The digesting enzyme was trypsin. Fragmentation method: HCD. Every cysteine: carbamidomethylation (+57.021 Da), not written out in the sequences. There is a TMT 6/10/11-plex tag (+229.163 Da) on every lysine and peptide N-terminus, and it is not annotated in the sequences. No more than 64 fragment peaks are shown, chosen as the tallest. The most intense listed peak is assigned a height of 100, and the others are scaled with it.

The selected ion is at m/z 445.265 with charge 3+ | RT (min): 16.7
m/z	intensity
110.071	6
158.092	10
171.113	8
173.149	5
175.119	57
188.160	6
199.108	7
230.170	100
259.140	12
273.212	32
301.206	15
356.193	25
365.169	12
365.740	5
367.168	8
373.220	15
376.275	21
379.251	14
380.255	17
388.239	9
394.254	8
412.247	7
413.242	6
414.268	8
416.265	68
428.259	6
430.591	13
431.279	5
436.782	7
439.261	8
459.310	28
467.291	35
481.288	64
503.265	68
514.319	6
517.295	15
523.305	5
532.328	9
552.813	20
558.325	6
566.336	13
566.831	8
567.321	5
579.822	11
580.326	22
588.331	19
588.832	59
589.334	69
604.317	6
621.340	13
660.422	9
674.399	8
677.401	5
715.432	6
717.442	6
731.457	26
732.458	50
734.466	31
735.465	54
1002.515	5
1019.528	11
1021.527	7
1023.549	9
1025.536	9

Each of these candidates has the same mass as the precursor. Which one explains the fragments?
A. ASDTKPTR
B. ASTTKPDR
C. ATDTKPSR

A fits best.

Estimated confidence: very high
Assigned peaks: y_1-NH3 = 158.092, y_1 = 175.119, whole tag = 230.170, y_2-NH3 = 259.140, a_1 = 273.212, b_1 = 301.206, y_3-NH3 = 356.193, y_4^2+ = 365.740, y_3 = 373.220, b_2 = 388.239, y_5^2+ = 416.265, precursor-H2O^3+ = 439.261, b_5^2+ = 481.288, b_3 = 503.265, y_7^2+ = 517.295, b_4 = 604.317